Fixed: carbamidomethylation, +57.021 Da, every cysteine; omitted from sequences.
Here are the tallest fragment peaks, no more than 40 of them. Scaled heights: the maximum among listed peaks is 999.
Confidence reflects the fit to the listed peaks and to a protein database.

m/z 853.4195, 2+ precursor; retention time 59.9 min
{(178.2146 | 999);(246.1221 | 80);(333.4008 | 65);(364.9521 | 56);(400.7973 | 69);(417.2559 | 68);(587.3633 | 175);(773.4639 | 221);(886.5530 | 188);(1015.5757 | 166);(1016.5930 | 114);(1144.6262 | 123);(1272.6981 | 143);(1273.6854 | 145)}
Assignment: SWCQEELSVAVK(gg)R, probability 99%
Formula: C72H116N22O24S
Monoisotopic mass: 1704.8254 Da
Share of listed intensity explained: 45%
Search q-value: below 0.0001
From protein: Stalled ribosome sensor GCN1 (GCN1, Q92616)
Location: 937-949
Precursor neutral mass: 1704.824 Da
Residues whose order the peaks leave open: S1-C3, S8-V9, A10-V11, K12-R13
Peak annotations: a(2) at 246.1221, y(2) at 417.2559, y(4) at 587.3633, y(6) at 773.4639, y(7) at 886.5530, y(8) at 1015.5757, y(9) at 1144.6262, y(10) at 1272.6981

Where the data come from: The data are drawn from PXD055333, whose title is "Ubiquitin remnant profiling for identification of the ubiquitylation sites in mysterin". The specimen is from Homo sapiens. The study maps ubiquitylation sites in the ubiquitin ligase mysterin by ubiquitin remnant (K-ε-GG) profiling. HEK293T cells transiently expressed FLAG-tagged wild-type mysterin or its RING finger, RZ finger, ATPase, or combined mutants, or an empty mock control, each in duplicate. Recorded for this sample: strain: HEK293T; material: cells; genotype: mysterin RING finger mutant (H4014N) overexpression; extract: K-ε-GG ubiquitin remnant peptide enrichment. Enzyme: trypsin. MS instrument: Orbitrap Fusion Lumos | fragmentation: HCD.